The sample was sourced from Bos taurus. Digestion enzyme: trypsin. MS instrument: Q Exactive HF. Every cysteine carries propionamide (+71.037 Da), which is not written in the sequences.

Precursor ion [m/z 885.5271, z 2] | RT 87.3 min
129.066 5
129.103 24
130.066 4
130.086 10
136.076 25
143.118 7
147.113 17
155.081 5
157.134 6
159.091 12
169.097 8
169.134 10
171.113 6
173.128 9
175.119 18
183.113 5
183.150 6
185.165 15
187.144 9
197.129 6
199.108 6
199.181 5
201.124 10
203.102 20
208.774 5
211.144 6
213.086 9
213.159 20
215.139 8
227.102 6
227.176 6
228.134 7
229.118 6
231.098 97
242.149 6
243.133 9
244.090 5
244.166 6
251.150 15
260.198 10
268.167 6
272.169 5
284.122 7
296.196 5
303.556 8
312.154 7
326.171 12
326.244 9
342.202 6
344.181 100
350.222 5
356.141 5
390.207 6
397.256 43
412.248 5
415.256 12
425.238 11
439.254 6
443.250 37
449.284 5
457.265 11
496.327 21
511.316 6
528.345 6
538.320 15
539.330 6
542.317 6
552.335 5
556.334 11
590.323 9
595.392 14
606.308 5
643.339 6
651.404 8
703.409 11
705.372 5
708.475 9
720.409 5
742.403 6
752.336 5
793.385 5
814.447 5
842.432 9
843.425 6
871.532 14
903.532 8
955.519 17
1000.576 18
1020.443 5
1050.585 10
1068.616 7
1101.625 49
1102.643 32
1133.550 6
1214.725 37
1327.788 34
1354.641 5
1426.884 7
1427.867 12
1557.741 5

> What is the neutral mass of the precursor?
1769.040 Da, found by subtracting 1.00728 from the m/z and multiplying the difference by 2.

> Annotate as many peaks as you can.
147.113 y1; 260.198 y2; 397.256 y3; 496.327 y4; 595.392 y5; 708.475 y6; 871.532 y7; 1000.576 y8; 1101.625 y9; 1214.725 y10; 1327.788 y11; 1426.884 y12; 231.098 b2; 344.181 b3; 443.250 b4; 556.334 b5; 129.103 y1-H2O; 130.086 y1-NH3; 542.317 y9-H2O++; 213.086 b2-H2O; 326.171 b3-H2O; 425.238 b4-H2O; 538.320 b5-H2O; 651.404 b6-H2O; 203.102 a2; 415.256 a4; 185.165 int(LV-CO); 187.144 int(LT-CO); 197.129 int(LT-H2O); 199.181 int(LL-CO); 213.159 int(LV); 215.139 int(LT); 227.176 int(LL); 243.133 int(EL); 251.150 int(HL); 326.244 int(LVL); 342.202 int(ELV); 350.222 int(VHL); 449.284 int(LVVH); 457.265 int(LLTE); 136.076 imm Y

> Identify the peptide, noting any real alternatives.
TELVLLTEYLVVHLK (prob. 99%)